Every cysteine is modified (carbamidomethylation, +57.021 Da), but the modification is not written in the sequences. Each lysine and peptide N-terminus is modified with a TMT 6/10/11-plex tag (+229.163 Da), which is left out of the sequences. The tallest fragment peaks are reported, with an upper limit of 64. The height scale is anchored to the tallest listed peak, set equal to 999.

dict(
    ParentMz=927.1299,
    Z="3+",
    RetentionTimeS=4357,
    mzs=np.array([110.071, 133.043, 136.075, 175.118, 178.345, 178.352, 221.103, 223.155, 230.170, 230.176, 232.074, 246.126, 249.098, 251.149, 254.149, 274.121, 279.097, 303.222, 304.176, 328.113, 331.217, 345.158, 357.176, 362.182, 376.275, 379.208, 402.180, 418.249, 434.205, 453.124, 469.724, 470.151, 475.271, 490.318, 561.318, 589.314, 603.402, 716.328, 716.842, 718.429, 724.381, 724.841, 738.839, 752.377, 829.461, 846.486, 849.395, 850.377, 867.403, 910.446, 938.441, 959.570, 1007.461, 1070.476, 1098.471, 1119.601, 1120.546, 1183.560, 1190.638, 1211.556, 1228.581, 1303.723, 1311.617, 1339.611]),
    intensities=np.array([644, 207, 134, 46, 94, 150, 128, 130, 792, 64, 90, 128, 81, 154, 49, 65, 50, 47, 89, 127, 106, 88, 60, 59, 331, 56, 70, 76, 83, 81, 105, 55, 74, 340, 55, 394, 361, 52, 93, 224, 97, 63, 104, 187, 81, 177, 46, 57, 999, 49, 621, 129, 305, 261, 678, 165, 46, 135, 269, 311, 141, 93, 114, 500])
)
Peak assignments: 110.071 H immonium; 133.043 C(cam) immonium; 136.075 Y immonium; 223.155 HL-CO internal; 230.170 intact tag; 232.074 AC internal; 246.126 CL-CO internal; 251.149 HL internal; 274.121 CL internal; 279.097 YD internal; 303.222 a1; 331.217 b1; 345.158 ACL internal; 357.176 LQD internal; 376.275 y1; 379.208 LQH internal; 402.180 CLQ internal; 418.249 b2; 475.271 b3; 490.318 y2; 561.318 a4; 589.314 b4; 603.402 y3; 718.429 y4; 724.381 a5; 738.839 b11++; 752.377 b5; 829.461 y5-NH3; 846.486 y5; 849.395 b6-H2O; 850.377 b6-NH3; 867.403 b6; 910.446 a7; 938.441 b7; 959.570 y6; 1070.476 a8; 1098.471 b8; 1119.601 y7; 1183.560 a9; 1190.638 y8; 1211.556 b9; 1303.723 y9; 1311.617 a10; 1339.611 b10
Sequence: TSGNYDACLQHLACLQDINK [very high]
Modified residues: only the fixed ones
Chemical formula: C112[13C]8H193N31[15N]2O38S2
Precursor mass error: -5.6 ppm
Explained intensity: 84%
Bond coverage: 19 of 19
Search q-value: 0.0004
Measured neutral mass: 2778.368 Da
Specificity: one end was not made by the enzyme
Residues whose order the peaks leave open: none

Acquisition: Organisms in this study: Homo sapiens and Mus musculus. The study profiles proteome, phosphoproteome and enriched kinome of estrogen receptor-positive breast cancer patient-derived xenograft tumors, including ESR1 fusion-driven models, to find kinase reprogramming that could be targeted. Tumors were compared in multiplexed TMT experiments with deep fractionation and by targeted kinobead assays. Sample conditions: material: patient-derived xenograft tumor; clinical group: ER-positive breast cancer; fraction: 04. Protease for the digest: trypsin. Data were collected with HCD fragmentation on LTQ Orbitrap.